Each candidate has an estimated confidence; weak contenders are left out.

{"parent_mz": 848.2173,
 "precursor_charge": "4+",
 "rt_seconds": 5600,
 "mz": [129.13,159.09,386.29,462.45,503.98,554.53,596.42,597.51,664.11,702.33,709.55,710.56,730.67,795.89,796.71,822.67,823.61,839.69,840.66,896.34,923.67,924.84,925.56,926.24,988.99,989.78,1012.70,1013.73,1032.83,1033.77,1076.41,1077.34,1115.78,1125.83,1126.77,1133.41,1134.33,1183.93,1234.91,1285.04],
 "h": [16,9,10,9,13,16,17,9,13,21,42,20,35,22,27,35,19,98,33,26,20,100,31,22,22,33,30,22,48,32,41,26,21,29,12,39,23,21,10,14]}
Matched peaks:
1012.70  y9
702.33  y12 2+ +NYI
730.67  y13 2+ +G
839.69  y15 2+ +SM
896.34  y16 2+ +L
924.84  y17 2+ +G
988.99  y18 2+ +E
1032.83  y19 2+ +S
1076.41  y20 2+ +S
1183.93  y22 2+ +TN
1285.04  y24 2+ +TT
386.29  b4
596.42  b6 +PL
709.55  b7 +L
822.67  b8 +L
923.67  b9 +T
462.45  b9 2+
664.11  b13 2+
1125.83  y10 or b11
1133.41  y21 2+ or b22 2+
710.56  b7 13C
823.61  b8 13C
1013.73  y9 13C
Peptide: KAVSPLLLTTTNSSEGLSMGNYIGLINRIAQK
Certainty: firm
Elemental formula: C148H253N41O47S; Calculated mass: 3388.8388 Da; Error: +0.4 ppm; Explained intensity: 67%; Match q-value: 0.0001; From protein: Interferon-induced, double-stranded RNA-activated protein kinase (EIF2AK2, P19525); Residues: 80-111; Residues the ladder does not order: K1-S4, P5-L6, T11-N12, S18-M19, N21-I23, G24-K32

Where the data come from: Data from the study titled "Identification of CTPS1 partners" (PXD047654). Sampled organism(s): Homo sapiens. Experimental condition: strain: HEK293T; material: cells; extract: GFP-Trap immunoprecipitate, on-bead tryptic digest. Protein cleavage by trypsin. Mass spectrometer Orbitrap Fusion, fragmentation HCD. The fragment scans are low resolution (about ±0.5 m/z).